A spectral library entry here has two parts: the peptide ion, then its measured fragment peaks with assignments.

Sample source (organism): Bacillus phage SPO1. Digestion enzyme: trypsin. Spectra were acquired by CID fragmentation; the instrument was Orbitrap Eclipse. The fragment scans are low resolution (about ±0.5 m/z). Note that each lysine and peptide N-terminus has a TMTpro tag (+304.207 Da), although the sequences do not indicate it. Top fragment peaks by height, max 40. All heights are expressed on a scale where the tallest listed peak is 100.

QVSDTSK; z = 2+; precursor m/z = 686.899
365.2	28	?
420.1	11	?
433.1	40	b1
434.1	14	b1 iso1
451.2	17	y1
508.2	8	?
532.2	18	b2
533.1	11	?
538.1	11	y2
539.2	7	?
620.1	7	?
621.1	10	y3-H2O
639.1	46	y3
640.2	42	?
655.2	100	?
665.2	12	?
669.2	15	?
677.2	8	?
678.4	40	?
697.1	7	?
734.1	35	b4
735.1	46	?
736.3	10	?
841.1	15	y5
842.2	34	?
867.0	9	?
923.1	10	?
940.2	14	y6
941.3	44	?
954.2	7	?
1144.4	22	?
1212.2	18	?
1213.3	57	?
1214.2	34	?
1215.2	27	?
1216.3	49	?
1217.3	53	?
1218.3	66	?
1219.3	56	?
1220.4	10	?
Posterior probability: 98%

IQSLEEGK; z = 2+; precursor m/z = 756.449
404.2	15	?
418.2	33	b1
451.2	65	y1
508.2	23	y2
550.2	20	?
552.1	18	?
604.2	19	?
633.2	31	b3
637.0	36	?
651.2	40	?
675.1	16	?
681.1	22	?
715.8	15	?
724.2	89	?
734.6	54	?
738.6	45	?
747.3	90	precursor-H2O 2+
766.1	13	y4
837.3	14	?
861.4	63	?
875.4	20	b5
879.1	32	?
880.0	14	?
962.2	36	?
1004.3	16	b6
1061.4	49	b7
1094.4	34	y7
1108.3	20	?
1282.5	44	?
1283.4	19	?
1338.5	15	?
1350.4	30	?
1351.5	93	?
1352.5	63	?
1353.4	35	?
1354.5	50	?
1355.5	100	?
1356.4	99	?
1357.4	80	?
1358.3	28	?
Posterior probability: 99%